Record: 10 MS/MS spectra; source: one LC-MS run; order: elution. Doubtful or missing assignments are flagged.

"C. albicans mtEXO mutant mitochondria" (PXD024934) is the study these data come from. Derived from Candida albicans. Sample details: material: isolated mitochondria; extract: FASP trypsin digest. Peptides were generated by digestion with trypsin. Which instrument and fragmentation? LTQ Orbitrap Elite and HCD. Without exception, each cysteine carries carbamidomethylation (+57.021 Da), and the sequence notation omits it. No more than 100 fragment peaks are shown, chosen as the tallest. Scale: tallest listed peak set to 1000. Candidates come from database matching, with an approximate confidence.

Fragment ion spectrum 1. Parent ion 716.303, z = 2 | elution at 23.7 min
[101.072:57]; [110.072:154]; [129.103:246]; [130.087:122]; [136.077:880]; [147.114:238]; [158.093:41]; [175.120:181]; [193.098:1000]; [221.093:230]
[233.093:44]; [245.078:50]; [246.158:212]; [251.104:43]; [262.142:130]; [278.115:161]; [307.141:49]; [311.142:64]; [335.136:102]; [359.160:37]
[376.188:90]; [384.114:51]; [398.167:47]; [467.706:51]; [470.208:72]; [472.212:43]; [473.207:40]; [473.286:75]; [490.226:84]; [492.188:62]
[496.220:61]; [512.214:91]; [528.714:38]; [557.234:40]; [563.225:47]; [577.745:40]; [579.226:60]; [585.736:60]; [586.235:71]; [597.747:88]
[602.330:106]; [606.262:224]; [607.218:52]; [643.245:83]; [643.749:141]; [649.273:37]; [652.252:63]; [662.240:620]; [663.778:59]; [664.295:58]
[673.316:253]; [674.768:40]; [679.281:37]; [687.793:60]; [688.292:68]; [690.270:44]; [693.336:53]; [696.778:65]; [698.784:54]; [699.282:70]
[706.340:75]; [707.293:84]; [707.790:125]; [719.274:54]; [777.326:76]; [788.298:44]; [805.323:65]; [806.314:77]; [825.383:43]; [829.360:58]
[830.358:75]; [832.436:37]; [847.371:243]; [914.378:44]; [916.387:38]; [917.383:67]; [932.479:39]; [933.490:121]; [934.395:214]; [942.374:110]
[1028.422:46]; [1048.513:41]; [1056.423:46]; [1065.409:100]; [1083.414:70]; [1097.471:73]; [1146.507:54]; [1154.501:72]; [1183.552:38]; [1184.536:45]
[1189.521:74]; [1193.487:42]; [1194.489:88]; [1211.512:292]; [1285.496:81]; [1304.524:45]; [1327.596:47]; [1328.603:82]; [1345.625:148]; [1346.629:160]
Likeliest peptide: no reliable match

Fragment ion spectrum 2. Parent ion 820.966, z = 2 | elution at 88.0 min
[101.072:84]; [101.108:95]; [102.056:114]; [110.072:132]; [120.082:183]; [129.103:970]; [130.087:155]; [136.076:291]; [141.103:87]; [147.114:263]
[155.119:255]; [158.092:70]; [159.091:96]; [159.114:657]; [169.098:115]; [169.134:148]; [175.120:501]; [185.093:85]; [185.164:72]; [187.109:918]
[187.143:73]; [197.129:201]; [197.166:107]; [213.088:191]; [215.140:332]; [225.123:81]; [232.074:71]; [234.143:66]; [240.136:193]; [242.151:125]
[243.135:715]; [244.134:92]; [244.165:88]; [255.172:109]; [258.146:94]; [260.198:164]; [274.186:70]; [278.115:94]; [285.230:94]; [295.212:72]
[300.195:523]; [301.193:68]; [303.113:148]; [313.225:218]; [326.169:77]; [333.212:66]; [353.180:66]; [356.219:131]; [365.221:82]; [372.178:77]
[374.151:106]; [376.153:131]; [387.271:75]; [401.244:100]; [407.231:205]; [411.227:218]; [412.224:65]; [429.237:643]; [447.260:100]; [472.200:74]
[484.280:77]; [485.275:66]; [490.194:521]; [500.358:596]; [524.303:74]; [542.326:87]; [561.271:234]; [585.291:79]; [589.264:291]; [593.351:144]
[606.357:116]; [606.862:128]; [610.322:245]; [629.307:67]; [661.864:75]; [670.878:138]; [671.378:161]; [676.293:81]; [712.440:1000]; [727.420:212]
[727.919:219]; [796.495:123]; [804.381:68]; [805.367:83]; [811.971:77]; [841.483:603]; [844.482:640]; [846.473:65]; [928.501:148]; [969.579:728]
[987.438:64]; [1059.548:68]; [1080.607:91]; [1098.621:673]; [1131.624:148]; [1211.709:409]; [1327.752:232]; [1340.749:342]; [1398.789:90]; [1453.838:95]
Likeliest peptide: SVIELEKEPDIIVR picked at isotope +1 [0.90]
Mods: none | Molecular formula: C73H126N18O24
Ion assignments: immonium K 101.108, immonium E 102.056, y(1)-NH3 158.092, a(2) 159.114, b(2)-H2O 169.098, y(1) 175.120, int. PD-CO 185.093, b(2) 187.109, int. PD 213.088, int. IE-CO 215.140, int. IE-H2O 225.123, int. EK-H2O 240.136, int. IE 243.135, int. EK 258.146, y(2) 274.186, b(3) 300.195, int. IEL 356.219, int. ELE 372.178, y(3) 387.271, a(4) 401.244, b(4)-H2O 411.227, b(4) 429.237, y(4) 500.358, b(5) 542.326, y(10)++ 606.357, y(10)++ iso1 606.862, y(11)++ 670.878, y(11)++ iso1 671.378, y(6) 712.440, y(12)++ 727.420, y(12)++ iso1 727.919, y(7) 841.483, b(8) 928.501, y(8) 969.579, y(9)-H2O 1080.607, y(9) 1098.621, y(10) 1211.709, y(11) 1340.749, y(12) 1453.838

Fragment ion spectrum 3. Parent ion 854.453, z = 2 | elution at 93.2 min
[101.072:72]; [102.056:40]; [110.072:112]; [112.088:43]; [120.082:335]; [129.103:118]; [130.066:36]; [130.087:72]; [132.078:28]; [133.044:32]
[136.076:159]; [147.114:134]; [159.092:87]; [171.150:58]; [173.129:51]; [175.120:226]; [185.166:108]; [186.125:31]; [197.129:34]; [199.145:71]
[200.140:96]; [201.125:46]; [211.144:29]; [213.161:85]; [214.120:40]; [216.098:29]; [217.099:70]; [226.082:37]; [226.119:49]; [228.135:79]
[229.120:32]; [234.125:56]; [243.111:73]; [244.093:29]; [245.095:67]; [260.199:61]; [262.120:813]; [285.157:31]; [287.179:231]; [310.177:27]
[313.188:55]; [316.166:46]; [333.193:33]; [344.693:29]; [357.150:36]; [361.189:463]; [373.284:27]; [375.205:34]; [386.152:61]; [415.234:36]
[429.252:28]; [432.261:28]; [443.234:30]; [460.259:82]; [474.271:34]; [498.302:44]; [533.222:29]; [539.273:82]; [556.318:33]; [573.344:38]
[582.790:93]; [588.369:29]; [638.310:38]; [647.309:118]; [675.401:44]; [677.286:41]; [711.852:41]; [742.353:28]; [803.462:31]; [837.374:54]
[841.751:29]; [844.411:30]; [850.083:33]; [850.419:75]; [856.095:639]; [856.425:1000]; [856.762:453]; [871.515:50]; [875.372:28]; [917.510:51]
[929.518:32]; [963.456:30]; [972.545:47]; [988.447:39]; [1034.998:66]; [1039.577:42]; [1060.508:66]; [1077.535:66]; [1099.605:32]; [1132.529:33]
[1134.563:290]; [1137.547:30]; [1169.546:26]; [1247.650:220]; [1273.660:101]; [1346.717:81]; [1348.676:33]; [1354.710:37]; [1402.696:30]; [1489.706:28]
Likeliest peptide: FNVVLGCNQSSQLIK picked at isotope +1 [0.99]
Mods: only the fixed ones | Molecular formula: C74H123N21O23S
Ion assignments: immonium Q 101.072, immonium F 120.082, y(1)-H2O 129.103, y(1)-NH3 130.087, immonium C(cam) 133.044, y(1) 147.114, a(2) 234.125, b(2)-NH3 245.095, y(2) 260.199, b(2) 262.120, int. NVV 313.188, a(3) 333.193, b(3) 361.189, y(3) 373.284, a(4) 432.261, b(4)-NH3 443.234, b(4) 460.259, y(9)++ 539.273, b(5)-NH3 556.318, b(5) 573.344, y(5) 588.369, y(6) 675.401, y(7) 803.462, y(8) 917.510, y(9)-NH3 1060.508, y(9) 1077.535, y(10) 1134.563, y(11) 1247.650, y(12) 1346.717

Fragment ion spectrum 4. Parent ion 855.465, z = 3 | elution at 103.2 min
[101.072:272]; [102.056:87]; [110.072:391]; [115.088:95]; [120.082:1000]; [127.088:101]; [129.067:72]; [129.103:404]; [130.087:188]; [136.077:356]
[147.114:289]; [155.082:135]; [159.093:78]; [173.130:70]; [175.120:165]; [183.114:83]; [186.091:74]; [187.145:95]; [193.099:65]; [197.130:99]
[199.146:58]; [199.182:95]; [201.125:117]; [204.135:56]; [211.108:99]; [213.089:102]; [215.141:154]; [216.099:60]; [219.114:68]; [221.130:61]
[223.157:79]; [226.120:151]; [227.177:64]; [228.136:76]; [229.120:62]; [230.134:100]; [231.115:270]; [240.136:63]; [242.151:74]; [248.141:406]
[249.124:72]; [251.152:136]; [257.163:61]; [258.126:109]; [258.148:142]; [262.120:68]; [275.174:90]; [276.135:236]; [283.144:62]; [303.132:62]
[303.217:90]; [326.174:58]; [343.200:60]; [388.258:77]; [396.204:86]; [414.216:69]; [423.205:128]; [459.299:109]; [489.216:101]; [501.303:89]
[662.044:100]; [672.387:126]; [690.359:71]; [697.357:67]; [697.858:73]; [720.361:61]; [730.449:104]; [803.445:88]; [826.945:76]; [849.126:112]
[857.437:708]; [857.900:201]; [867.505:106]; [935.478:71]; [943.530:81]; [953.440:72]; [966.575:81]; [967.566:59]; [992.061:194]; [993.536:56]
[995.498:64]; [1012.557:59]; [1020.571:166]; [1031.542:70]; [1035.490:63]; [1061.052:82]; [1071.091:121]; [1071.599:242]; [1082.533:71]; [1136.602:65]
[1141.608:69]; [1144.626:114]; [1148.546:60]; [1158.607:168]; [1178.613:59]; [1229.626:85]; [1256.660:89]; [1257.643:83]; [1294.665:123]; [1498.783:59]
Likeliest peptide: QFFTGPPESIKDHIVHASIALQK picked at isotope +1 [0.99]
Mods: none | Molecular formula: C118H183N31O33
Ion assignments: a(1) 101.072, immonium E 102.056, immonium H 110.072, immonium F 120.082, y(1)-H2O 129.103, y(1)-NH3 130.087, y(1) 147.114, a(2) 248.141, y(2)-H2O 257.163, b(2)-H2O 258.126, y(2)-NH3 258.148, y(2) 275.174, b(2) 276.135, int. ASIA 343.200, y(3) 388.258, b(3) 423.205, y(4) 459.299, y(7) 730.449, p-H2O+++ 849.126, y(8) 867.505, y(17)++ 943.530, y(9) 966.575, y(18)++ 992.061, y(19)++ 1020.571, y(20)++ 1071.091, y(20)++ iso1 1071.599, b(21)-NH3++ 1136.602, y(21)++ 1144.626

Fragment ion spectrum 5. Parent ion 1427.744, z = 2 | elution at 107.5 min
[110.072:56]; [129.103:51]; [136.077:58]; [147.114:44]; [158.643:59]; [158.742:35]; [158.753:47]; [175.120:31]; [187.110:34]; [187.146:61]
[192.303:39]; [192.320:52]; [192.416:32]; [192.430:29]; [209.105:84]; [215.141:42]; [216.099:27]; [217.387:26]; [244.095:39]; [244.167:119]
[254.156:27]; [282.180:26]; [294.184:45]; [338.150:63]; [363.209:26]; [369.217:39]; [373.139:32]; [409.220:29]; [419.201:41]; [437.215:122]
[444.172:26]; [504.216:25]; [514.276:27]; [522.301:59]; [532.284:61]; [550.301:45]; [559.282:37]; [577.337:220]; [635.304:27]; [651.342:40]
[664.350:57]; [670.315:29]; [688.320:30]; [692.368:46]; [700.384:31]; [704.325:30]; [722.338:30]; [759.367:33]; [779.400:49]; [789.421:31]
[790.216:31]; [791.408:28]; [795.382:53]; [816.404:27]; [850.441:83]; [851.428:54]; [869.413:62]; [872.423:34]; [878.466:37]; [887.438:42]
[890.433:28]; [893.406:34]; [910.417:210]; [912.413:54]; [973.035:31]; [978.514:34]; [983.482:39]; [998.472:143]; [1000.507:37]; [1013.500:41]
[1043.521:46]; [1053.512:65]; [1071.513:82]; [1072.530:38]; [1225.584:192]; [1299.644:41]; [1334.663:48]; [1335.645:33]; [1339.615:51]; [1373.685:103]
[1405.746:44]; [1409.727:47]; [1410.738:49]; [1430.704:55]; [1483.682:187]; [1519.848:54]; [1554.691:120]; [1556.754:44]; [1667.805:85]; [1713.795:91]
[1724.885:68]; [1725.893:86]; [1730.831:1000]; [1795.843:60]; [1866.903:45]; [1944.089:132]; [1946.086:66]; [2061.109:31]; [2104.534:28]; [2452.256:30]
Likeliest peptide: HAEVINMDPEVVPLFAIHHISDNKK picked at isotope +1 [0.90]
Mods: none | Molecular formula: C128H201N35O37S
Ion assignments: immonium H 110.072, y(1)-H2O 129.103, y(1) 147.114, b(2) 209.105, b(3) 338.150, a(4) 409.220, b(4)-H2O 419.201, b(4) 437.215, b(5)-H2O 532.284, b(5) 550.301, b(6) 664.350, b(7) 795.382, b(8)-NH3 893.406, b(8) 910.417, y(8) 978.514, b(12) 1334.663, y(12)-NH3 1405.746, y(13) 1519.848, y(17) 1944.089

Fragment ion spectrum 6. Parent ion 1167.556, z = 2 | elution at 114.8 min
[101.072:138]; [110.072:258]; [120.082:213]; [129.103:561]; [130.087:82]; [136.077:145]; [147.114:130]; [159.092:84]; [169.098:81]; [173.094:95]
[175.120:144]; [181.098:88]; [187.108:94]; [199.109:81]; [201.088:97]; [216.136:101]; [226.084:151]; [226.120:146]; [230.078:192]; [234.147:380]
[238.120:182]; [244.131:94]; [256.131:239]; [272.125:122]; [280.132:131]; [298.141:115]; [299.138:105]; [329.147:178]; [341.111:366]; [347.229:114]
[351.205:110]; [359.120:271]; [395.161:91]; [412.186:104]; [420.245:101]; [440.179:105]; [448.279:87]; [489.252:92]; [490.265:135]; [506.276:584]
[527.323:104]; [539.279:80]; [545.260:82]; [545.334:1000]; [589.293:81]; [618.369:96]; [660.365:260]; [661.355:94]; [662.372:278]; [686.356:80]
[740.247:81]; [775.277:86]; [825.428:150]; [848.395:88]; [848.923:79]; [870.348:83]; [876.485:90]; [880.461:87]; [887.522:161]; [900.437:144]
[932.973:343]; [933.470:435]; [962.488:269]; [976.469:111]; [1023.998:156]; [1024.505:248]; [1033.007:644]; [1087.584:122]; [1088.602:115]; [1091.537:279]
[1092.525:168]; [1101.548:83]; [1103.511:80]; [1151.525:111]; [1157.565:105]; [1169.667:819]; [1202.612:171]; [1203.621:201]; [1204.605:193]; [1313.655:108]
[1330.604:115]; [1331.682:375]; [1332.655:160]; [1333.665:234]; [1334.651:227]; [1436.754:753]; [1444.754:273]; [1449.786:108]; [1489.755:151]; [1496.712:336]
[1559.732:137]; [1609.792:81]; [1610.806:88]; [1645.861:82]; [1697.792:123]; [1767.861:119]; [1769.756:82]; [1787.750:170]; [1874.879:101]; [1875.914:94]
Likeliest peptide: ENDVDDSLIEDAEKVDPTISK picked at isotope +2 [0.90]
Mods: none | Molecular formula: C97H158N24O42
Ion assignments: y(1)-H2O 129.103, y(1)-NH3 130.087, y(1) 147.114, y(2)-H2O 216.136, b(2)-H2O 226.084, y(2) 234.147, int. NDV 329.147, b(3)-H2O 341.111, y(3) 347.229, b(3) 359.120, b(4)-H2O 440.179, y(4) 448.279, y(5)-H2O 527.323, y(5) 545.334, y(6) 660.365, b(7) 775.277, b(8)-H2O 870.348, y(16)++ 880.461, y(8) 887.522, y(10) 1087.584, p-H2O++ 1157.565, y(11) 1202.612, y(11) iso1 1203.621, y(12)-H2O 1313.655, y(12) 1331.682, y(13) 1444.754, b(16)-H2O 1769.756, b(16) 1787.750

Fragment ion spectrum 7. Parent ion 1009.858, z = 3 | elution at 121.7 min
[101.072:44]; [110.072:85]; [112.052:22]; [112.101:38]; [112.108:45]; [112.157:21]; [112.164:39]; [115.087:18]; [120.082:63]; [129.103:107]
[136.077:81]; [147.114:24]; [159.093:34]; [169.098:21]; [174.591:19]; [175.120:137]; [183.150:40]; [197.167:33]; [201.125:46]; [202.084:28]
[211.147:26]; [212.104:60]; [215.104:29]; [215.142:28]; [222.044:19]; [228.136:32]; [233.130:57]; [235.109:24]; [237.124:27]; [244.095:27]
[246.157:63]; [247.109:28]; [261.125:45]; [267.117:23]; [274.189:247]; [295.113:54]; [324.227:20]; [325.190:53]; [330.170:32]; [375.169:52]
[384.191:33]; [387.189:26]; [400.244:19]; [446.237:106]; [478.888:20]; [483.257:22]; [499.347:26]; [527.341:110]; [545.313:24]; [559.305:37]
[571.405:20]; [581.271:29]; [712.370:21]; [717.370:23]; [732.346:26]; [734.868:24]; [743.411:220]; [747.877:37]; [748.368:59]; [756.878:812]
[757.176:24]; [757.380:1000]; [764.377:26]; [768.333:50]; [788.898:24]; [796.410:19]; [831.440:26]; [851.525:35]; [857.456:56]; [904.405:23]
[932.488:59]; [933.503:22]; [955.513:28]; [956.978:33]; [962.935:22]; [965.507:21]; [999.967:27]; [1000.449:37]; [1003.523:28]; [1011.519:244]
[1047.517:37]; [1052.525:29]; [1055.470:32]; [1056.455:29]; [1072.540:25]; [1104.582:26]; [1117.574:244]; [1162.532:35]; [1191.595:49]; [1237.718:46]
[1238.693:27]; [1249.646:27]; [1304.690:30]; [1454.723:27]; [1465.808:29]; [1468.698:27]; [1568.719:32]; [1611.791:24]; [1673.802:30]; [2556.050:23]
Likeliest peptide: KVWLPNIGTLDVQNSNEPYNPTVGDVR picked at isotope +2 [0.85]
Mods: none | Molecular formula: C134H209N37O43
Ion assignments: immonium Q 101.072, immonium Y 136.077, immonium W 159.093, y(1) 175.120, b(2)-NH3 211.147, y(4)-NH3++ 215.104, y(2) 274.189, int. LPN 325.190, int. TLD 330.170, int. PYN 375.169, int. GTLD 387.189, y(4) 446.237, int. PNIGT 483.257, a(4) 499.347, b(4) 527.341, y(5) 545.313, y(7) 743.411, b(7) 851.525, y(8) 857.456, y(18)-H2O++ 999.967, b(18)++ 1003.523, y(10) 1117.574, b(11) 1237.718

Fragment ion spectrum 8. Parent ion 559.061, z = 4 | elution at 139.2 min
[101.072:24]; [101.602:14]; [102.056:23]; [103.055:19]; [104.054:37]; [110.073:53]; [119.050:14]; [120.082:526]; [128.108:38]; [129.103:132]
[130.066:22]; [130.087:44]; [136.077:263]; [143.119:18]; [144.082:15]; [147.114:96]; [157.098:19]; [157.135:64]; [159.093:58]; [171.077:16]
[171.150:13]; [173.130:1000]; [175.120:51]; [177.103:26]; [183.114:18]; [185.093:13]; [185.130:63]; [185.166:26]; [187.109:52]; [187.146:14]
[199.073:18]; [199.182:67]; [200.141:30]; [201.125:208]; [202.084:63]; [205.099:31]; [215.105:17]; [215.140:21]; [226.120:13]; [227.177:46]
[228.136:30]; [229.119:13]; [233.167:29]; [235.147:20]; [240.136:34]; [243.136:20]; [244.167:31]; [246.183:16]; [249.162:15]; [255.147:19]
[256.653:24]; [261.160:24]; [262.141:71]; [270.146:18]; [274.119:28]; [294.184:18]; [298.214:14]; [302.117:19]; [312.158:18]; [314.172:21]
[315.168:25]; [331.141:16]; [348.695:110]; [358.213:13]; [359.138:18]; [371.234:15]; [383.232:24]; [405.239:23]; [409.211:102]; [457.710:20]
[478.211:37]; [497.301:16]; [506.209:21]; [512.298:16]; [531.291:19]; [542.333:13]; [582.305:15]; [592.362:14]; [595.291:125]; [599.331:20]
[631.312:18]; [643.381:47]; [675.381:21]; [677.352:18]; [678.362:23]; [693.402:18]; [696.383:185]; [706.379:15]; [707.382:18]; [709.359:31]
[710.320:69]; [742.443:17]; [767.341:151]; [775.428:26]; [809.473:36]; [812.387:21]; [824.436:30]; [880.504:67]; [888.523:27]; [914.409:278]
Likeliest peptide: EKLDYYLSNLIALPSHISR picked at isotope +1 [0.95]
Mods: none | Molecular formula: C102H162N26O30
Ion assignments: a(1) 102.056, immonium H 110.073, immonium Y 136.077, y(1) 175.120, b(2)-H2O 240.136, y(4)++ 256.653, y(6)++ 348.695, y(3)-NH3 358.213, b(3) 371.234, y(7)++ 405.239, y(9)++ 497.301, y(4) 512.298, y(5)-NH3 582.305, y(5) 599.331, b(5)-H2O 631.312, y(6) 696.383, y(7) 809.473, b(6) 812.387, y(8) 880.504

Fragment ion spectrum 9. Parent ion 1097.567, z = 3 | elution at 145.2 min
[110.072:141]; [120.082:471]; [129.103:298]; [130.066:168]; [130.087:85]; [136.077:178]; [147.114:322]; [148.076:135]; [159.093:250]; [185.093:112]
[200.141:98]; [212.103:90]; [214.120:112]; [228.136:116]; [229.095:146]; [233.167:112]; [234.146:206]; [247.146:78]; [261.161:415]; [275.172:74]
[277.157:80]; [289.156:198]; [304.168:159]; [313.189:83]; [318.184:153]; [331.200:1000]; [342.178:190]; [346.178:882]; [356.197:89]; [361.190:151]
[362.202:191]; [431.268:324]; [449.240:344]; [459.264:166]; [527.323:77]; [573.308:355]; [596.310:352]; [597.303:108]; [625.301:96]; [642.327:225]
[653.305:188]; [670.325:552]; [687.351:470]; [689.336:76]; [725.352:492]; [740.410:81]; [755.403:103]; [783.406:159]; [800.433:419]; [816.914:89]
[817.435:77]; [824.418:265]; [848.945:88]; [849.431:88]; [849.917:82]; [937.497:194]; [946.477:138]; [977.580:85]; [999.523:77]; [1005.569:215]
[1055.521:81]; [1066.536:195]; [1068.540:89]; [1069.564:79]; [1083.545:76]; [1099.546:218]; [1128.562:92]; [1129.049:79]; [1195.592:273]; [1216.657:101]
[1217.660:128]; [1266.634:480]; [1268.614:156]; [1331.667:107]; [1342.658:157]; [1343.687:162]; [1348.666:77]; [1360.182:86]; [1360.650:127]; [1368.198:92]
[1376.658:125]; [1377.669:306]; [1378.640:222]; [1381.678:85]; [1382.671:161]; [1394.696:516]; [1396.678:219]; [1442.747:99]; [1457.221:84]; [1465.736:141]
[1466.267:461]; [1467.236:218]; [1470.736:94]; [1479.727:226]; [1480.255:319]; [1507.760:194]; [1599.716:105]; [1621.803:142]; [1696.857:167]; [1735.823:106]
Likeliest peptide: LFGRQ[Deamidated]IFEYGFIHSDPHPGNLLVRFDSK [0.35]; alternatively LFGR[Deamidated]QIFEYGFIHSDPHPGNLLVRFDSK [0.20]
The doubt is over which residue is modified.
Ion assignments, taking the likeliest candidate: immonium H 110.072, immonium F 120.082, y(1)-H2O 129.103, y(1)-NH3 130.087, immonium Y 136.077, y(1) 147.114, a(2) 233.167, y(2) 234.146, b(2) 261.161, b(3) 318.184, y(13)++ 740.410, y(8) 977.580, b(10)-NH3 1195.592, b(11)-NH3 1342.658, b(14) 1696.857

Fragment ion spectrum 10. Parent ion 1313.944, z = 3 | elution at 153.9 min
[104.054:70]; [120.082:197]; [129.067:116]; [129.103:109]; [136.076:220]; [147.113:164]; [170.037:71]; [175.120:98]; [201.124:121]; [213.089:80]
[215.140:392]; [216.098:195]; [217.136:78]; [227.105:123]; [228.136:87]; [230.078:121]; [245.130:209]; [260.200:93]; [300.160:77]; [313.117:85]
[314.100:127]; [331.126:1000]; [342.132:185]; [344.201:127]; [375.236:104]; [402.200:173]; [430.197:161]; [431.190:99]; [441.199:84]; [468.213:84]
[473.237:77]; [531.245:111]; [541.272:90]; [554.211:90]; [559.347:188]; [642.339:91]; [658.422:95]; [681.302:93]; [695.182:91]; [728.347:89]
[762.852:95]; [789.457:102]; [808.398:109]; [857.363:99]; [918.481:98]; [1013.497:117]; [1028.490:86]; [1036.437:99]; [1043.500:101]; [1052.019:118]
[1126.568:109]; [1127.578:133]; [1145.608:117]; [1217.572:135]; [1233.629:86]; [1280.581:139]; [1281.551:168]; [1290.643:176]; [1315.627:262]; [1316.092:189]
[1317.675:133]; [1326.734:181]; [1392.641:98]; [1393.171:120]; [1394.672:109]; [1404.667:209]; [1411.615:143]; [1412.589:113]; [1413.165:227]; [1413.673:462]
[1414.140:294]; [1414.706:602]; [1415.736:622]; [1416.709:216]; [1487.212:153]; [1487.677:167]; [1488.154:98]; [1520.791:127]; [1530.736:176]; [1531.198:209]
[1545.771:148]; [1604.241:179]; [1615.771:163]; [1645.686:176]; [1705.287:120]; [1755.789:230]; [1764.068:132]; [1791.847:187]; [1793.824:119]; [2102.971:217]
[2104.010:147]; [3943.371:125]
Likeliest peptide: TNDVTTTFSFPEGEGVDHSQ[Deamidated]MIMPGDNIEMVGELIK [0.75]
Ion assignments: immonium M 104.054, immonium F 120.082, y(1)-H2O 129.103, y(1) 147.113, b(2) 216.098, y(2) 260.200, b(3)-H2O 313.117, b(3)-NH3 314.100, b(3) 331.126, a(4) 402.200, b(4) 430.197, b(5) 531.245, y(5) 559.347, y(6) 658.422, y(7) 789.457, y(8) 918.481, y(10) 1145.608, y(12) 1317.675, y(26)-H2O++ 1404.667, y(26)++ 1413.673, y(13) 1414.706, y(27)++ 1487.212, y(14) 1545.771, y(29)++ 1604.241, y(31)++ 1705.287, y(32)++ 1755.789